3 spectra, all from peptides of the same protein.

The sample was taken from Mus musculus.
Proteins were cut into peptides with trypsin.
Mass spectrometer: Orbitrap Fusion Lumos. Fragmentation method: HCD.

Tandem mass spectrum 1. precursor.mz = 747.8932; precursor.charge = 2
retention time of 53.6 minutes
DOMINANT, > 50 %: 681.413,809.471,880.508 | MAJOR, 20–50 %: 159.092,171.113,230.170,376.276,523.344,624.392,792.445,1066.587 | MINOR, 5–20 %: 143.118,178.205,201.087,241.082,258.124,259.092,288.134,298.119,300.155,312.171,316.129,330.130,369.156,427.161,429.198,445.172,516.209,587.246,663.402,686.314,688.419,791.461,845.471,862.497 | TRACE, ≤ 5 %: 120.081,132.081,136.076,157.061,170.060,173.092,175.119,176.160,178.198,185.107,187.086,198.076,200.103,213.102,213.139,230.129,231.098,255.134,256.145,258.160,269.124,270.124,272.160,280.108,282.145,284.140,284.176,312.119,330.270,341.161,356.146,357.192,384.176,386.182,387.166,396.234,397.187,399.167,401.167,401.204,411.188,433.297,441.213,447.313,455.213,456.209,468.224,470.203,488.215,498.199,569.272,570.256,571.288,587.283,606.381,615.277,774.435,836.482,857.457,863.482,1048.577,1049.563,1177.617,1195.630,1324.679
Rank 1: VAEEWAQGTFK[TMT6plex], 99%
Assigned peaks:
y4: 681.413
y6: 880.508
y5: 809.471
y1: 376.276
y2: 523.344
y5-NH3: 792.445
cleaved tag: 230.170
b2: 171.113
imm(W): 159.092
y3: 624.392
y7: 1066.587
int AEE: 330.130
int AE: 201.087
int EE: 259.092
b3: 300.155
a2: 143.118
y5-H2O: 791.461
y4-H2O: 663.402
int EW-H2O: 298.119
b4: 429.198
int EE-H2O: 241.082
int WA: 258.124
int EEW-H2O: 427.161
int EW: 316.129
int AEEW: 516.209
b6: 686.314
int EWA-H2O: 369.156
y6-H2O: 862.497
int EEW: 445.172
int EW-CO: 288.134
y8: 1195.630
int EWA: 387.166
a5: 587.283
int AQ: 200.103
int EE-CO: 231.098
int AE-CO: 173.092
int WA-CO: 230.129
b5: 615.277
imm(F): 120.081
a4: 401.204
y6-NH3: 863.482
y7-NH3: 1049.563
y5-H2O++: 396.234
int WAQ: 386.182
y7-H2O: 1048.577
a3: 272.160
y9: 1324.679
y3-H2O: 606.381
b3-H2O: 282.145
b4-H2O: 411.188
int AEE-H2O: 312.119
y8-H2O: 1177.617

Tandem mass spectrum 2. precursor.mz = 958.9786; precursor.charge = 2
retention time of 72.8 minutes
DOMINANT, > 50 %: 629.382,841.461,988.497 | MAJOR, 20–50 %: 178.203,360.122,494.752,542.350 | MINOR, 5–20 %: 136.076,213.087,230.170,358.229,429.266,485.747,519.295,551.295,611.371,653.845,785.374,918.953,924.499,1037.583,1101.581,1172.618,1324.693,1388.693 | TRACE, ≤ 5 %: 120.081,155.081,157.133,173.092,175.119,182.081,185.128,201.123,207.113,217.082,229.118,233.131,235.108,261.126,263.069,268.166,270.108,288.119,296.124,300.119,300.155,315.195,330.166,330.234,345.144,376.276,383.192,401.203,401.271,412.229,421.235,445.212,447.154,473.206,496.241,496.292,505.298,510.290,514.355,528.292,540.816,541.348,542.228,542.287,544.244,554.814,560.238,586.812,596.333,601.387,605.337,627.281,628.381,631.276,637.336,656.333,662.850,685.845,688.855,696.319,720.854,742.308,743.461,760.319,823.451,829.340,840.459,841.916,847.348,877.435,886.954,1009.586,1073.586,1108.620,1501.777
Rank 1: [TMT6plex]-QALSPDM[Oxidation]LATDLAYY, 99%
Assigned peaks:
b4: 629.382
b7: 988.497
b6: 841.461
b3: 542.350
int PDM[Oxidation]: 360.122
imm(Y): 136.076
b2: 429.266
b7-CH4SO: 924.499
b8: 1101.581
b4-H2O: 611.371
b11-CH4SO: 1324.693
b11: 1388.693
b8-CH4SO: 1037.583
b1: 358.229
int PD: 213.087
cleaved tag: 230.170
b9: 1172.618
int SPDM[Oxidation]: 447.154
int AY-CO: 207.113
a4: 601.387
y2: 345.144
b9-CH4SO: 1108.620
a8: 1073.586
int ATD-H2O: 270.108
a3: 514.355
int LS: 201.123
int LATD: 401.203
int DL: 229.118
int PDM[Oxidation]L: 473.206
int TDL: 330.166
int PDM[Oxidation]LA: 544.244
int TD: 217.082
int ATD: 288.119
int SPD: 300.119
int AL: 185.128
int M[Oxidation]L: 261.126
y1: 182.081
int DLA: 300.155
a1: 330.234
a2: 401.271
int M[Oxidation]L-CO: 233.131
b6-H2O: 823.451
int DM[Oxidation]: 263.069
int AT: 173.092
int AT-H2O: 155.081
int AL-CO: 157.133
b12: 1501.777
int AY: 235.108

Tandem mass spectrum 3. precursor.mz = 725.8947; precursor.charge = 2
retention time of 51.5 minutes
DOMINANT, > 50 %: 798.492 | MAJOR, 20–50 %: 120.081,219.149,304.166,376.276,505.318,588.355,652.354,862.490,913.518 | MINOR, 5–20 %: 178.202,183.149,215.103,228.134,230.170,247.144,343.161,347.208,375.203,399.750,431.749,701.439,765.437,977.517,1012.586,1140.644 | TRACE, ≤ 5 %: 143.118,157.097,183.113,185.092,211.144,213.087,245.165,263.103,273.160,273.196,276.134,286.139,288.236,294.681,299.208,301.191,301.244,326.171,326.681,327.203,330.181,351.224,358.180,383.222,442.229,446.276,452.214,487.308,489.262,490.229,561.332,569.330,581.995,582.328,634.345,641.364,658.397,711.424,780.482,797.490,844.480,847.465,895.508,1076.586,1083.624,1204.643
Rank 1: FVGAVDPIM[Oxidation]EK[TMT6plex], 99%
Assigned peaks:
y5-CH4SO: 798.492
y3-CH4SO: 588.355
a2: 219.149
b3: 304.166
imm(F): 120.081
y6-CH4SO: 913.518
y5: 862.490
y3: 652.354
y1: 376.276
y2: 505.318
b2: 247.144
int VGA: 228.134
y4-CH4SO: 701.439
y5++: 431.749
int PI-CO: 183.149
cleaved tag: 230.170
y6: 977.517
b4: 375.203
a4: 347.208
y9-CH4SO: 1140.644
y7-CH4SO: 1012.586
int GAVD: 343.161
y5-CH4SO++: 399.750
y4: 765.437
int VD: 215.103
int PIM[Oxidation]: 358.180
y2-H2O: 487.308
int PI: 211.144
y7: 1076.586
int DPI: 326.171
y9: 1204.643
int VG: 157.097
int DP-CO: 185.092
int VGAV: 327.203
int AVD: 286.139
y3-H2O: 634.345
int DP: 213.087
y8-CH4SO: 1083.624
y6++: 489.262
y5-H2O: 844.480

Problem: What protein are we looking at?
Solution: Argininosuccinate lyase (Asl, Q91YI0).

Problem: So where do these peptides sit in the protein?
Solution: FVGAVDPIMEK (13-23), VAEEWAQGTFK (70-80), QALSPDMLATDLAYY (362-376).

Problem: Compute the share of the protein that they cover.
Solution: They account for 37 of the protein's 464 residues (8%).